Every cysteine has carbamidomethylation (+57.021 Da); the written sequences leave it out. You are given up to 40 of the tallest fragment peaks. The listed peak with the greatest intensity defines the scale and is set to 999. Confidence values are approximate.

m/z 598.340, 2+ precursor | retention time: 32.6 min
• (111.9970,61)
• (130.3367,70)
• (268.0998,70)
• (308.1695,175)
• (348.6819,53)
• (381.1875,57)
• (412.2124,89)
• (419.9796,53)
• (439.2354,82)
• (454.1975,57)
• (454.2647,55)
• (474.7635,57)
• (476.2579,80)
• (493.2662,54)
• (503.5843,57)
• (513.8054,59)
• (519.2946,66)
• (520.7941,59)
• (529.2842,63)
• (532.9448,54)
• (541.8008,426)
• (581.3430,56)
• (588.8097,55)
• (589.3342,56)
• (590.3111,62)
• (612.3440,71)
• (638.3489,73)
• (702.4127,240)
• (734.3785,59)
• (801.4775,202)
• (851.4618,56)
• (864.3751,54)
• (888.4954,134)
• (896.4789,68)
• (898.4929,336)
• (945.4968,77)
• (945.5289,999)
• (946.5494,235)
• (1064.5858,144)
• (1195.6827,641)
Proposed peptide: IHGSVALETLR - 0.99
Mods: none | Taxon: Homo sapiens | Order not shown by the fragments: A6-R11
Peak labels:
m/z 308.17: b3
m/z 381.19: internal-HGSV
m/z 476.26: b5-H2O
m/z 541.80: y10²⁺
m/z 589.33: prec-H2O²⁺
m/z 702.41: y6
m/z 801.48: y7
m/z 945.53: y9
m/z 1064.59: y10-H2O

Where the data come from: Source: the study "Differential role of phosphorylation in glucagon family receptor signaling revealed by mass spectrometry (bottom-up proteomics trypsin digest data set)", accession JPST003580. Organism: Homo sapiens. Digestion of the proteins employed trypsin.